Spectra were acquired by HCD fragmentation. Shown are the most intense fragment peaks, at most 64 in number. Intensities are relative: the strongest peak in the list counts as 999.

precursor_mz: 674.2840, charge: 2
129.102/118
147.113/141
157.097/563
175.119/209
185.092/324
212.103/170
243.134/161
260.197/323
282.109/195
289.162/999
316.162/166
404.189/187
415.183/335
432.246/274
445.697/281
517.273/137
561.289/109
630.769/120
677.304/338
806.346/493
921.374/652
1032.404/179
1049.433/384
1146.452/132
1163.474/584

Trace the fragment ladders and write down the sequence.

The precursor has m/z 674.2840 and charge 2+, which gives a neutral mass of 1346.553 Da.

Beginning at water plus a proton (19.018), read the y ions from the C-terminus:
y1 175.119: +156.101 = R
y2 289.162: +114.043 = N
y3 404.189: +115.027 = D
y4 517.273: +113.084 = L/I
y5 677.304: +160.031 = C(+57.02)
y6 806.346: +129.042 = E
y7 921.374: +115.028 = D
y8 1049.433: +128.059 = Q
y9 1163.474: +114.041 = N
Taking the last y ion from MH+ leaves 184.09 = tentatively P + S, order unknown

These singly charged ions give only part of the sequence: <gap 184.09>NQDEC(cam)LDNR. Each L may be isoleucine.

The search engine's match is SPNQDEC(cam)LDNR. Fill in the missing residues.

The gap of 184.09 is SP, calculated 184.085.
The whole peptide comes to 1346.552 Da, against 1346.553 measured.

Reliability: 99%
Peak identities: 289.162 [y(2)]; 921.374 [y(7)]; 1163.474 [y(9)]; 157.097 [a(2)]; 806.346 [y(6)]; 1049.433 [y(8)]; 677.304 [y(5)]; 185.092 [b(2)]; 175.119 [y(1)]; 282.109 [b(3)-NH3]; 404.189 [y(3)]; 1032.404 [y(8)-NH3]; 212.103 [internal PN]; 517.273 [y(4)]; 1146.452 [y(9)-NH3]; 630.769 [y(10)++]